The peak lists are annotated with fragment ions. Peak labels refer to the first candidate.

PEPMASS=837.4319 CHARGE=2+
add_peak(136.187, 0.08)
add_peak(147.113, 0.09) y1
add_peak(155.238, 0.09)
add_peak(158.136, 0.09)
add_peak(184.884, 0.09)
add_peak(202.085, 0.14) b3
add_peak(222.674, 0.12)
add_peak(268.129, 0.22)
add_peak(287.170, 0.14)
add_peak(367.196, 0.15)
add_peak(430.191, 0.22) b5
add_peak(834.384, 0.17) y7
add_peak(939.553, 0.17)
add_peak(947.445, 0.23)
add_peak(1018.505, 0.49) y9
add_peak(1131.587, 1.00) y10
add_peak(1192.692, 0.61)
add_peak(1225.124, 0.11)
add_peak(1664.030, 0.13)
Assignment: SGGLDILALNEEDVTK
Estimated confidence: 90%
Next best: none in contention
Modified residues: none
Precursor error: -1.6 ppm
Bond coverage: 6 of 15
Precursor neutral mass: 1672.849 Da
Residues the ladder does not order: S1-G3, L4-D5, A8-L9, N10-T15

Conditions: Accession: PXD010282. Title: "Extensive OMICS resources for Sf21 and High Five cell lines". Species in the dataset: Spodoptera frugiperda and Trichoplusia ni. Sample details: strain: High Five; material: cells; extract: tryptic peptides, high pH reversed-phase prefractionated; method: MaxQuant Andromeda peak list, HCD FTMS. For digestion, trypsin was used. Multiply charged fragments may be listed at their singly charged m/z, since the data were charge-deconvoluted.